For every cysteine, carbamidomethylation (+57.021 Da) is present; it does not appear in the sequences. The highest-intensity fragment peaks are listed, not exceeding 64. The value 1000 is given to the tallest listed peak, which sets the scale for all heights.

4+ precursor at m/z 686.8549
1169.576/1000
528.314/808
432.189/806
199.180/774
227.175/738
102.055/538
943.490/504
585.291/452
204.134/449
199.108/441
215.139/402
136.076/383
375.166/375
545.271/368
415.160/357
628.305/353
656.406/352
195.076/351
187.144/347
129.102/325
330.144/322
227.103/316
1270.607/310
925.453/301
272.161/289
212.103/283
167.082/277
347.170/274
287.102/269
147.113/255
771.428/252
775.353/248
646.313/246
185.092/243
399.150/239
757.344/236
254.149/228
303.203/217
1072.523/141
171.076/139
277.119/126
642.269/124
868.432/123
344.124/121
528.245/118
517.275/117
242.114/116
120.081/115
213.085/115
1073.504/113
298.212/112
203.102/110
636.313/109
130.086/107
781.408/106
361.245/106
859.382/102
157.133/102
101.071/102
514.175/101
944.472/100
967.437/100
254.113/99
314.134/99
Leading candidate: [Delta:H(2)C(2)]-QGYGLTETTSAILITPEGDDKPGAVGK (prob. 90%)
Mods: an acetaldehyde adduct on the N-terminus; Error: -0.4 ppm; Bonds covered: 16 of 26; Observed mass: 2743.390 Da; Stretches of unproven order: Q1-G2, T8-I14, G18-D19, P22-A24
Annotation: {"imm(Q)": 101.071, "imm(E)": 102.055, "y1-H2O": 129.102, "y1-NH3": 130.086, "imm(Y)": 136.076, "y1": 147.113, "int(TT-H2O)": 185.092, "int(LT-CO)": 187.144, "b2-NH3": 195.076, "int(TP)": 199.108, "int(IL-CO)": 199.180, "int(TT)": 203.102, "y2": 204.134, "b2": 212.103, "int(LT)": 215.139, "int(PE)": 227.103, "int(IL)": 227.175, "int(GLT-H2O)": 254.149, "int(GLT)": 272.161, "int(AIL)": 298.212, "y3": 303.203, "a3": 347.170, "b3": 375.166, "int(PEGD)": 399.150, "b4-NH3": 415.160, "b4": 432.189, "int(PEGDD)": 514.175, "a5": 517.275, "b5-NH3": 528.245, "y6": 528.314, "b5": 545.271, "y12^2": 585.291, "b6-H2O": 628.305, "int(PEGDDK)": 642.269, "b6": 646.313, "y7": 656.406, "b7-H2O": 757.344, "y8": 771.428, "b7": 775.353, "b8-NH3": 859.382, "y10": 943.490, "y11": 1072.523, "y12": 1169.576, "y13": 1270.607}

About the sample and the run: The proteins underwent trypsin digestion. Acquisition details: instrument Q Exactive, fragmentation HCD.